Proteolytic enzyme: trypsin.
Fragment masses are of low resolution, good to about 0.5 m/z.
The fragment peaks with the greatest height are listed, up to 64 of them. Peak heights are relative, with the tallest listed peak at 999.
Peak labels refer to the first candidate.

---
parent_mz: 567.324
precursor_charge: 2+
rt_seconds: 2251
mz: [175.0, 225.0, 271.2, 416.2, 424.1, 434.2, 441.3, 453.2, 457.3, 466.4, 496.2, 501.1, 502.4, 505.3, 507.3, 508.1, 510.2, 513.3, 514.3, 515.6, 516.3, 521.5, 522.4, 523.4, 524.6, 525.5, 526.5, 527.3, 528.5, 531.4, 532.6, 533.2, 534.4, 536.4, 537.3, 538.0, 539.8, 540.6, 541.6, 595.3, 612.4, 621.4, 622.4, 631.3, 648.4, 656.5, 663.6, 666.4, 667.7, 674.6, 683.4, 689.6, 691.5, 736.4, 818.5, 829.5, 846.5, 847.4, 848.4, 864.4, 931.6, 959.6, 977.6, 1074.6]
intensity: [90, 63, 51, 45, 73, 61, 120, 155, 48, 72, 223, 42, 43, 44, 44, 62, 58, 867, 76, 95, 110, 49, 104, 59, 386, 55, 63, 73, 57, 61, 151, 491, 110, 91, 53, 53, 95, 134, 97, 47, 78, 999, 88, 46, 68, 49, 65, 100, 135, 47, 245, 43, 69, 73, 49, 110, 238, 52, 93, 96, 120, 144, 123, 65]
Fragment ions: y1 175.0, y4 522.4, y5 621.4, y6 736.4, y7 864.4, y8 977.6, b4 513.3, b5 612.4, b6 683.4, b7 846.5, b8 959.6, y2-17 271.2, y3-17 434.2, y4-17 505.3, b4-17 496.2, b5-17 595.3, b6-17 666.4, b7-17 829.5, a7 818.5, a8 931.6, b4 M+1 514.3, y5 M+1 622.4
Putative peptide: RIQDVAYLR [high]
Observed mass: 1132.633 Da